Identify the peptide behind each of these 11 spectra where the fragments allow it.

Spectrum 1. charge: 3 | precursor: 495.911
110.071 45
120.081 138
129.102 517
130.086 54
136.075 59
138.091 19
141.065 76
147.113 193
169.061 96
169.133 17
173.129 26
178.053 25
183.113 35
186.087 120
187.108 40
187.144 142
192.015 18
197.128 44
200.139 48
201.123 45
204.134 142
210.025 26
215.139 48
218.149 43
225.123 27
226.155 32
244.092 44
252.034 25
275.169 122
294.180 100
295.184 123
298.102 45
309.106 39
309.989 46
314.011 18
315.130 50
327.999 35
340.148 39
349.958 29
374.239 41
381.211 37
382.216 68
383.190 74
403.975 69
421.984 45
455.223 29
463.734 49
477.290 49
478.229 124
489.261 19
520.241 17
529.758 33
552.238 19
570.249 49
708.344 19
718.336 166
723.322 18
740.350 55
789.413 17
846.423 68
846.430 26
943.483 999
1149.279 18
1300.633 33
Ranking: unassigned

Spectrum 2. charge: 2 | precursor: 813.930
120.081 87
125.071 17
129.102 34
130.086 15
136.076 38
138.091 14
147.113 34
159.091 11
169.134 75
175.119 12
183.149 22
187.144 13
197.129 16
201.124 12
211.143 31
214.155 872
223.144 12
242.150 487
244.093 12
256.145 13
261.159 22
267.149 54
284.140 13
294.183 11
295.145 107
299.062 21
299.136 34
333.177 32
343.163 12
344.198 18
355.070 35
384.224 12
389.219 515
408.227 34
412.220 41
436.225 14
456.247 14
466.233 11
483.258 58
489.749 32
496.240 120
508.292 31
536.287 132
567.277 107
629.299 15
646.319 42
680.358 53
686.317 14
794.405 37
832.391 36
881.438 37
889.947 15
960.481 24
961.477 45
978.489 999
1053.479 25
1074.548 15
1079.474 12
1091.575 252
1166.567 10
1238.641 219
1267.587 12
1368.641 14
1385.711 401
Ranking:
#1 [Carbamidomethyl]-AIFFLPSNLAYGEK (prob. 0.70)
Peak labels: 978.489 = y9, 214.155 = a2, 389.219 = b3, 242.150 = b2, 1385.711 = y12, 1091.575 = y10, 1238.641 = y11, 536.287 = b4, 496.240 = y4, 295.145 = internal FF, 567.277 = y5, 120.081 = F immonium, 483.258 = internal PSNLA, 267.149 = internal FF-CO, 680.358 = y6, 646.319 = internal PSNLAY, 412.220 = internal LPSN, 136.076 = Y immonium, 794.405 = y7, 881.438 = y8, 147.113 = y1, 129.102 = y1-H2O, 408.227 = internal IFF, 299.136 = internal PSN, 333.177 = y3, 489.749 = y9++, 211.143 = internal LP, 508.292 = a4, 960.481 = y9-H2O, 261.159 = internal IF, 183.149 = internal LP-CO, 1074.548 = y10-NH3, 130.086 = y1-NH3

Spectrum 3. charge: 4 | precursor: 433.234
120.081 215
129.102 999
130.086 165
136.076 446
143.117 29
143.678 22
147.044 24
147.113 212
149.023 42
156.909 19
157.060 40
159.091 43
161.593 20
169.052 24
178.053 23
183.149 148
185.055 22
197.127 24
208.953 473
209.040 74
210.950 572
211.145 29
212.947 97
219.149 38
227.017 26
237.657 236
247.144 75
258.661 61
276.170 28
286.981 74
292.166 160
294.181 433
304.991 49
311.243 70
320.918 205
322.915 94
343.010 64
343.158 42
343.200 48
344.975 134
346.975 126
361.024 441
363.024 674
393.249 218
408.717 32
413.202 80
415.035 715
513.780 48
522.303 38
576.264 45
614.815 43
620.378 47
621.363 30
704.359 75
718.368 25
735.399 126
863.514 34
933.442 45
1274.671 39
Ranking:
#1 YKPISDYKN[Deamidated]NLVFK (prob. 0.70)
#2 YKPISDYKNN[Deamidated]LVFK (prob. 0.30)
Peak labels for the first candidate: 129.102 = y1-H2O, 136.076 = Y immonium, 294.181 = y2, 393.249 = y3, 120.081 = F immonium, 147.113 = y1, 130.086 = y1-NH3, 292.166 = b2, 735.399 = y6, 413.202 = internal PISD, 704.359 = b6, 513.780 = y8++, 620.378 = y5, 576.264 = internal PISDY, 614.815 = y10++, 276.170 = y2-H2O, 718.368 = y6-NH3, 197.127 = y3++

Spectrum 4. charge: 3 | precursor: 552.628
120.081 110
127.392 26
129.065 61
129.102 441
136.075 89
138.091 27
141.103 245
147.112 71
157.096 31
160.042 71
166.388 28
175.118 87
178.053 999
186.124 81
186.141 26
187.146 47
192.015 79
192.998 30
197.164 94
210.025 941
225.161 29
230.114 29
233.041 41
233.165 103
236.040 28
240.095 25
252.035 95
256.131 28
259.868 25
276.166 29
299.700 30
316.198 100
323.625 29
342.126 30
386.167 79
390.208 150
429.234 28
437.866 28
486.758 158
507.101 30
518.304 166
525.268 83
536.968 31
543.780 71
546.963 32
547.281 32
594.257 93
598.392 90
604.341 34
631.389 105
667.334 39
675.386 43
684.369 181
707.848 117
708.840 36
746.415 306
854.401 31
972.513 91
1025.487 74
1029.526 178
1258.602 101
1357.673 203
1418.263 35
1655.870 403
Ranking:
#1 KIVGD[Carbamidomethyl]NPEDIKNTR (prob. 0.70)
Peak labels: 1655.870 = prec, 746.415 = y6, 684.369 = b6, 518.304 = y4, 486.758 = y8++, 390.208 = y3, 707.848 = y12++, 631.389 = y5, 1258.602 = y10, 316.198 = y5++, 972.513 = y8, 175.118 = y1, 1025.487 = b9, 543.780 = y9++, 667.334 = b6-NH3, 225.161 = b2-NH3, 276.166 = y2

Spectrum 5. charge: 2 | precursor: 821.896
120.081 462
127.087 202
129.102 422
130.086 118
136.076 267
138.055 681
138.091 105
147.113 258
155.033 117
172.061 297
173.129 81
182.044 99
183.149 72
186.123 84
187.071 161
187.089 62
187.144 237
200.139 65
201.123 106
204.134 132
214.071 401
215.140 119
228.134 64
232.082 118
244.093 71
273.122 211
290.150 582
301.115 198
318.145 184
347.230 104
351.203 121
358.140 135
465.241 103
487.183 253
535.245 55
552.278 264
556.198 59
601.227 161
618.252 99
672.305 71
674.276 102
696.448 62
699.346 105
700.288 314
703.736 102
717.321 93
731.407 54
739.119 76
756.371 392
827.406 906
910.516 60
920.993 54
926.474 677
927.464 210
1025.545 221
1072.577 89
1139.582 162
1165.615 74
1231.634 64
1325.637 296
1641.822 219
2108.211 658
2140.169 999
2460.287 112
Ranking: no peptide assigned

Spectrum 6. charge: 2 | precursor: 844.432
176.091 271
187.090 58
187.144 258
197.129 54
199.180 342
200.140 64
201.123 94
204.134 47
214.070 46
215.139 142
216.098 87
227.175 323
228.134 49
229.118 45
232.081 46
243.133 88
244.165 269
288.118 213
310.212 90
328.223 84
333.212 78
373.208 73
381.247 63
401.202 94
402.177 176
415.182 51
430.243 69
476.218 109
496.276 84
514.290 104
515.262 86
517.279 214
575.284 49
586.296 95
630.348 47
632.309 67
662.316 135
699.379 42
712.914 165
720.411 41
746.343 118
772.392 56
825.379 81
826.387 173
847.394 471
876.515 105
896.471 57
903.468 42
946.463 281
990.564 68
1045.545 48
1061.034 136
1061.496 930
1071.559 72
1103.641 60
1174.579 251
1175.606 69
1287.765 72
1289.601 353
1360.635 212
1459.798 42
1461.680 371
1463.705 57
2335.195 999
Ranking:
#1 LLTADIDVTNN[Deamidated]SWPK (prob. 0.95)
Peak labels: 1061.496 = y9, 847.394 = y7, 1461.680 = y13, 1289.601 = y11, 199.180 = a2, 227.175 = b2, 946.463 = y8, 244.165 = y2, 187.144 = internal LT-CO, 1174.579 = y10, 517.279 = y4, 288.118 = internal TAD, 1360.635 = y12, 215.139 = internal LT, 746.343 = y6, 514.290 = b5, 401.202 = internal LTAD, 201.123 = internal VT, 310.212 = b3-H2O, 216.098 = internal TN, 496.276 = b5-H2O, 328.223 = b3, 430.243 = y3, 632.309 = y5, 381.247 = b4-H2O, 197.129 = internal LT-H2O, 415.182 = internal ADID, 229.118 = internal DI

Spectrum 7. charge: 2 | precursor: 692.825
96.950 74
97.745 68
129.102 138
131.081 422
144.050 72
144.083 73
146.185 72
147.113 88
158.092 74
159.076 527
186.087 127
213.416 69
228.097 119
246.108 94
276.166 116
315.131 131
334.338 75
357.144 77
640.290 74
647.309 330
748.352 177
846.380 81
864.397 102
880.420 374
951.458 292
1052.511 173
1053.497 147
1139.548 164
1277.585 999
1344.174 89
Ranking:
#1 SASSTAS[Formyl]TDTTLSK (prob. 0.10)
#2 SASSTASTDTTLS[Formyl]K (prob. 0.10)
#3 SASSTAST[Formyl]DTTLSK (prob. 0.05)
#4 SASSTASTDT[Formyl]TLSK (prob. 0.05)
Peak labels for the first candidate: 159.076 = b2, 131.081 = a2, 880.420 = y8, 951.458 = y9, 1052.511 = y10, 1139.548 = y11, 129.102 = y1-H2O, 315.131 = b4-H2O, 228.097 = b3-H2O, 246.108 = b3, 147.113 = y1

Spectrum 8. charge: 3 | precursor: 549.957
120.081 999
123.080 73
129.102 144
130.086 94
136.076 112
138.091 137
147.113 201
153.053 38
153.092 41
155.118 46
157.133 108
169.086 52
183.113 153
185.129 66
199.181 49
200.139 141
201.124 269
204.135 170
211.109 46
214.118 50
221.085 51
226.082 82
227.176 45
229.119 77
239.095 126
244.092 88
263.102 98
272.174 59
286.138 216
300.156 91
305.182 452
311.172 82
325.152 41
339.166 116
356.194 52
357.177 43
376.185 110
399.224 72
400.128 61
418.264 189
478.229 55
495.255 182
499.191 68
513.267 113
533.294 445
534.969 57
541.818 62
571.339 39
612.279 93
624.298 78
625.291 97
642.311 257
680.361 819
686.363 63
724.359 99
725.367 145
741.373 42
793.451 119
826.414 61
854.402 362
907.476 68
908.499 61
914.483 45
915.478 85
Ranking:
#1 ENIK[Formyl]EVNIFDITGK (prob. 0.90)
Peak labels: 120.081 = F immonium, 680.361 = y6, 305.182 = y3, 533.294 = y5, 201.124 = y4-NH3++, 642.311 = b5, 286.138 = internal K[Formyl]E, 147.113 = y1, 418.264 = y4, 495.255 = b4-H2O, 204.135 = y2, 129.102 = y1-H2O, 793.451 = y7, 339.166 = b3-H2O, 513.267 = b4, 376.185 = internal IFD, 724.359 = b6-NH3, 263.102 = internal FD, 625.291 = b5-NH3, 130.086 = y1-NH3, 244.092 = b2, 226.082 = b2-H2O, 624.298 = b5-H2O, 229.119 = internal EV, 399.224 = internal IK[Formyl]E, 907.476 = y8, 214.118 = internal VN, 211.109 = internal EV-H2O, 357.177 = b3, 741.373 = b6, 153.092 = y3++

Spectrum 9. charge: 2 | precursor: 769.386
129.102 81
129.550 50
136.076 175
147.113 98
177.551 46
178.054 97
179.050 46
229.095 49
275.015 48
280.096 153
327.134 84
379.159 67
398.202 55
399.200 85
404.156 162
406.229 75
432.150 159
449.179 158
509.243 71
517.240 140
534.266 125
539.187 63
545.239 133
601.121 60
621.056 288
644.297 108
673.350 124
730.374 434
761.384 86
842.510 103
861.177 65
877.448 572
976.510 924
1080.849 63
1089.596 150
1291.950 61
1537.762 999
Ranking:
#1 YGNNIVFGPDKE[Carbamidomethyl]K (prob. 0.35)
#2 YGNNIVFGPD[Carbamidomethyl]KEK (prob. 0.25)
#3 YGNNIVFGPDK[Carbamidomethyl]EK (prob. 0.10)
Peak labels for the first candidate: 1537.762 = prec, 976.510 = y8, 877.448 = y7, 730.374 = y6, 136.076 = Y immonium, 432.150 = b4-NH3, 449.179 = b4, 1089.596 = y9, 545.239 = b5-NH3, 673.350 = y5, 147.113 = y1, 399.200 = internal GNNI, 129.102 = y1-H2O, 398.202 = internal GPDK, 229.095 = internal NN

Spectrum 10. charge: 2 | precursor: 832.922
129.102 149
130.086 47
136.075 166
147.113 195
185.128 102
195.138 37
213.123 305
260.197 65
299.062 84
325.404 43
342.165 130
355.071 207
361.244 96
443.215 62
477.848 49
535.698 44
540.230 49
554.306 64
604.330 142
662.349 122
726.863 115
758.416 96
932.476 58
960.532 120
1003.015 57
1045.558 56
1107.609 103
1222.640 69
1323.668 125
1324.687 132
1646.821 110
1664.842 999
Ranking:
#1 [Formyl]-AIETDFDKINETLK (prob. 0.85)
Peak labels: 1664.842 = prec, 213.123 = b2, 147.113 = y1, 129.102 = y1-H2O, 604.330 = y5, 342.165 = b3, 1323.668 = y11, 662.349 = y11++, 960.532 = y8, 726.863 = y12++, 1107.609 = y9, 185.128 = a2, 361.244 = y3, 1222.640 = y10, 260.197 = y2, 554.306 = y9++, 443.215 = b4, 540.230 = b5-H2O, 130.086 = y1-NH3

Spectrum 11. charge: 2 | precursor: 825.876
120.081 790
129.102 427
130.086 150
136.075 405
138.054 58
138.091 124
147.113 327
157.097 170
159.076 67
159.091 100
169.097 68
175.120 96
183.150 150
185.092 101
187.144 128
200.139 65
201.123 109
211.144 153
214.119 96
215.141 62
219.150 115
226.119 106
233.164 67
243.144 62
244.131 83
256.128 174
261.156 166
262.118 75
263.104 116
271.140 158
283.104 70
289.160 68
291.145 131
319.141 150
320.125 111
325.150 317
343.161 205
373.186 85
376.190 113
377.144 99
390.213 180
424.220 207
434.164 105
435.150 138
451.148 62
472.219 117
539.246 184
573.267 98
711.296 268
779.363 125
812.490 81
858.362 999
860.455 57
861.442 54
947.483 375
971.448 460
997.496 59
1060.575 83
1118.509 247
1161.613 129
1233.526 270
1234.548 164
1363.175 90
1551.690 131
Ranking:
#1 VGGGFDFIFD[Carbamidomethyl]DYNK (prob. 0.75)
Peak labels: 858.362 = y6, 120.081 = F immonium, 971.448 = y7, 129.102 = a2, 136.075 = Y immonium, 147.113 = y1, 711.296 = y5, 1118.509 = y8, 424.220 = y3, 539.246 = y4, 157.097 = b2, 261.156 = y2, 271.140 = b4, 130.086 = y1-NH3, 319.141 = internal GGGF, 435.150 = internal FD[Carbamidomethyl]D, 263.104 = internal FD, 376.190 = internal DFI, 320.125 = internal FD[Carbamidomethyl], 377.144 = internal GGFD, 214.119 = b3, 244.131 = y2-NH3, 262.118 = internal GGF, 243.144 = y2-H2O, 451.148 = internal D[Carbamidomethyl]DY

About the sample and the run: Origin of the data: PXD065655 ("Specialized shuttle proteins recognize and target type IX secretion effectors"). Source organism: Flavobacterium johnsoniae. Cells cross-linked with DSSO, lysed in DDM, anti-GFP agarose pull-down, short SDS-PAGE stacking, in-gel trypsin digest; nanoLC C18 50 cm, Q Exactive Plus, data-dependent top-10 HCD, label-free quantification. Protein cleavage by trypsin. Spectra from Q Exactive Plus. The peak lists were processed by MaxQuant, which moves fragments of known charge to their 1+ m/z.